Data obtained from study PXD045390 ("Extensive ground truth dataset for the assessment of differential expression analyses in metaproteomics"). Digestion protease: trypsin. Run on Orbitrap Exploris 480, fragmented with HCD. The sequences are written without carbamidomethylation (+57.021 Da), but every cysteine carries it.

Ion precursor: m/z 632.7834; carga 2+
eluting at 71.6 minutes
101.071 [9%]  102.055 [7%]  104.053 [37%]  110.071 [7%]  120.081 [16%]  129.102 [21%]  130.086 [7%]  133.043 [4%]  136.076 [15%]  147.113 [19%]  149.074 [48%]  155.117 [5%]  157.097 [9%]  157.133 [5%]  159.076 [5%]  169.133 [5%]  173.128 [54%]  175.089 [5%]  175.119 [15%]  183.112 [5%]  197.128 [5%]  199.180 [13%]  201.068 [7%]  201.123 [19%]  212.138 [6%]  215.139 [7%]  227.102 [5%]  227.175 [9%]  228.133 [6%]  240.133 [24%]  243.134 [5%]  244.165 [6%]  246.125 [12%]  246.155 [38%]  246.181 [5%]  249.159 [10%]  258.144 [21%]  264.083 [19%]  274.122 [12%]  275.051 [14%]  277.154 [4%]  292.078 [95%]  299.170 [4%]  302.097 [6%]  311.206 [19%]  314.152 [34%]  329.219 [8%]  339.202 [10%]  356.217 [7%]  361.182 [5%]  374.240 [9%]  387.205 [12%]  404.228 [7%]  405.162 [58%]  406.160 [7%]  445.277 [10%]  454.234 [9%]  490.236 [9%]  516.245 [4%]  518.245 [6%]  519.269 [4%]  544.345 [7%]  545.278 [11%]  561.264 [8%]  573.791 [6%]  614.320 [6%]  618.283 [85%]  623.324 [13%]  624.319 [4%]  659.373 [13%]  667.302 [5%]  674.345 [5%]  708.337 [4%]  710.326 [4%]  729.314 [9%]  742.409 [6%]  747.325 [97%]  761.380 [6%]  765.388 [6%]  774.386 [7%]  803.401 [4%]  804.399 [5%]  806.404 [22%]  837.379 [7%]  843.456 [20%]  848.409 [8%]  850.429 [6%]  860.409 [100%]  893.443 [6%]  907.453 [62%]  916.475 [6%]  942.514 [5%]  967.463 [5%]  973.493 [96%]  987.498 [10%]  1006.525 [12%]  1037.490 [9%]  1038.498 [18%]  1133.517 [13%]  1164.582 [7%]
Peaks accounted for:
860.409  y8+
747.325  y7+
973.493  y9+
292.078  b2+
618.283  y6+
405.162  b3+
246.155  y2+
104.053  M immonium
264.083  a2+
175.119  y1+
199.180  internal LL-CO
1133.517  y10+
274.122  internal CL
246.125  internal CL-CO
387.205  internal CLL
227.175  internal LL
729.314  y7-H2O+
561.264  y5+
102.055  E immonium
215.139  internal LE-CO
356.217  internal LLE
518.245  b4+
361.182  y3+
243.134  internal LE
133.043  C(cam) immonium
516.245  internal CLLE
Candidate: MCLLEGAEDAR (high, 99%)
Chemical formula: C50H85N15O19S2
Calculated mass: 1263.5588 Da
Mass error: -5.1 ppm
Share of listed intensity explained: 49%
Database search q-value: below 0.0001
Protein's organism: Rhizobium johnstonii
Neutral mass: 1263.552 Da
Residues whose order the peaks leave open: A7-E8
Another precursor seems to contribute: VGTVTM(ox)DVAGAVK [z=2] - y1+ 147.113, b2+ 157.097, y2+ 246.181, b3+ 258.144, y4+ 374.240, y5+ 445.277, y6+ 544.345, y7+ 659.373, y8+ 806.404, y9+ 907.453, y10+ 1006.525, y12+ 1164.582